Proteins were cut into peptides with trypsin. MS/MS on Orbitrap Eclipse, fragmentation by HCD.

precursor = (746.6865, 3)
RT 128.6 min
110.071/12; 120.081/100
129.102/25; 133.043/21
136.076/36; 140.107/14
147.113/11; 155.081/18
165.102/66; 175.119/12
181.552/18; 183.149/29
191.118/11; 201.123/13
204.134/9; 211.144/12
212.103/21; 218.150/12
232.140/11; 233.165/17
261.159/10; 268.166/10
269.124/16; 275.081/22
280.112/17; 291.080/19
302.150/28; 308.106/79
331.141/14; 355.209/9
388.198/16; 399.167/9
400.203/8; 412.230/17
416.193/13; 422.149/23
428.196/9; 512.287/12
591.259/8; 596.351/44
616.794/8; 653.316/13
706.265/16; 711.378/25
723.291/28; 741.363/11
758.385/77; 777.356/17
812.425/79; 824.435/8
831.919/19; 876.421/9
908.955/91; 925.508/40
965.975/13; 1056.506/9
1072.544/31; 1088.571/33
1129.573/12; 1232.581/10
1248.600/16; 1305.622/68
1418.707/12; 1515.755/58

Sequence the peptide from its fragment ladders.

The uncharged mass of the precursor at m/z 746.6865 (3+) is 2237.038 Da.

y series | from C-terminus | start H2O + H+ (19.018):
y1 147.113: +128.095 = K
y2 218.150: +71.037 = A
y3 355.209: +137.059 = H
y4 412.230: +57.021 = G
y? 596.351: +184.121 = a gap that fits A + L/I (order open)
y? 711.378: +115.027 = D
y? 812.425: +101.047 = T
y? 925.508: +113.083 = L/I
y? 1088.571: +163.063 = Y
y? 1248.600: +160.029 = C(+57.02)
y? 1305.622: +57.022 = G
y? 1418.707: +113.085 = L/I
y? 1515.755: +97.048 = P
Remaining mass between the last y ion and MH+: 722.29 = a stretch of undetermined residues

Here is the b series, read from the N-terminus and starting from a proton (1.007):
b2 308.106: +307.099 = a gap that fits C(+57.02) + F (order open)
b3 422.149: +114.043 = N
b? 723.291: +301.142 = a stretch of undetermined residues

Putting the steps together: [307.099 Da]N[301.142 Da]PLGC(cam)YLTD[184.121 Da]GHAK. This is not a full sequence. Each L may be isoleucine.

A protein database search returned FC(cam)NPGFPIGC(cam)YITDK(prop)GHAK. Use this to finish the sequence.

Gap 307.099 -> FC(cam) (307.099)
Gap 301.142 -> PGF (301.143)
Gap 184.121 -> K(prop) (184.121)
Its calculated mass is 2237.040 Da, and the precursor gives 2237.038.

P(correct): 0.90
Ion assignments: 147.113: y1 +K; 218.150: y2 +A; 355.209: y3 +H; 412.230: y4 +G; 596.351: y5 +K(prop); 711.378: y6 +D; 812.425: y7 +T; 925.508: y8 +I; 1088.571: y9 +Y; 1248.600: y10 +C(cam); 1305.622: y11 +G; 653.316: y11++; 1418.707: y12 +I; 1515.755: y13 +P; 758.385: y13++; 831.919: y14++ +F; 908.955: y16++ +PG; 965.975: y17++ +N; 308.106: b2 +FC(cam); 422.149: b3 +N; 723.291: b6 +PGF; 129.102: y1-H2O; 201.123: y2-NH3; 706.265: b6-NH3; 280.112: a2; 155.081: PG internal; 183.149: PI-CO internal; 211.144: PI internal; 212.103: NP internal; 268.166: PIG internal; 269.124: NPG internal; 275.081: C(cam)N internal; 302.150: PGF internal; 331.141: IGC(cam) internal; 416.193: NPGF internal; 428.196: PIGC(cam) internal; 512.287: PGFPI internal; 591.259: PIGC(cam)Y internal; 110.071: imm H; 120.081: imm F; 133.043: imm C(cam); 136.076: imm Y